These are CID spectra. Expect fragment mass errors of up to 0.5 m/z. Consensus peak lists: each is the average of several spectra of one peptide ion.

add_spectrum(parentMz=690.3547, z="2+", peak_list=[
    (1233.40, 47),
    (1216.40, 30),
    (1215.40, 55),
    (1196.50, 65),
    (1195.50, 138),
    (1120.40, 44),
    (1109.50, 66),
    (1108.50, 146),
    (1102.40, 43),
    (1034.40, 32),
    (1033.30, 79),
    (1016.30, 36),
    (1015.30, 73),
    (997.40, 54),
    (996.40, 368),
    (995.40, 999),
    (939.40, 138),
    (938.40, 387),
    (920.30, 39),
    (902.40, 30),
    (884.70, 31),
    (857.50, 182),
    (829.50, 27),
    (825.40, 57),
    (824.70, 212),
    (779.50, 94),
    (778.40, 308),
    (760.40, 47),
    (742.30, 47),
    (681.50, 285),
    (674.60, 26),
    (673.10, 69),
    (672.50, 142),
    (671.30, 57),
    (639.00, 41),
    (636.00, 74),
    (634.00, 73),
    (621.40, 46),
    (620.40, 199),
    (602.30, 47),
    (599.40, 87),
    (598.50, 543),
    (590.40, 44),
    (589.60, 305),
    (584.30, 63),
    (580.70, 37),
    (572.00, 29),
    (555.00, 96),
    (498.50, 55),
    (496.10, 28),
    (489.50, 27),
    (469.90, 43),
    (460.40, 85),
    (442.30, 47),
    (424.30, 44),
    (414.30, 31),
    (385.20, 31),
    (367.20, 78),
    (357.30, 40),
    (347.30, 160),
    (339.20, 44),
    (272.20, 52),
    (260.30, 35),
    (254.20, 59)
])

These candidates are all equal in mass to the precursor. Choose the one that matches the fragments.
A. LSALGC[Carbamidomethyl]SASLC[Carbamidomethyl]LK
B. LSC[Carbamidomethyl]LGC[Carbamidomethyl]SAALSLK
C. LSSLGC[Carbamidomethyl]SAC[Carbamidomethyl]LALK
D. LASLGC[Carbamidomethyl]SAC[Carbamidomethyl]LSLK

Which one? D, LASLGC[Carbamidomethyl]SAC[Carbamidomethyl]LSLK. Matching the b and y ions to the spectrum gives 18 for A, 11 for B, 5 for C and 23 for D.

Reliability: 0.99
Annotation: {"260.30": "y2+", "347.30": "y3+", "460.40": "y4+", "620.40": "y5+", "778.40": "y7+", "938.40": "y8+", "995.40": "y9+", "1108.50": "y10+", "555.00": "y10++", "1195.50": "y11+", "598.50": "y11++", "272.20": "b3+", "385.20": "b4+", "1033.30": "b10+", "1120.40": "b11+", "254.20": "b3-H2O+", "367.20": "b4-H2O+", "424.30": "b5-H2O+", "584.30": "b6-H2O+", "671.30": "b7-H2O+", "742.30": "b8-H2O+", "902.40": "b9-H2O+", "1102.40": "b11-H2O+", "357.30": "a4+", "414.30": "a5+", "681.50": "p-H2O++", "621.40": "y5+ iso1", "779.50": "y7+ iso1", "939.40": "y8+ iso1", "996.40": "y9+ iso1", "1034.40": "b10+ iso1", "1109.50": "y10+ iso1", "1196.50": "y11+ iso1"}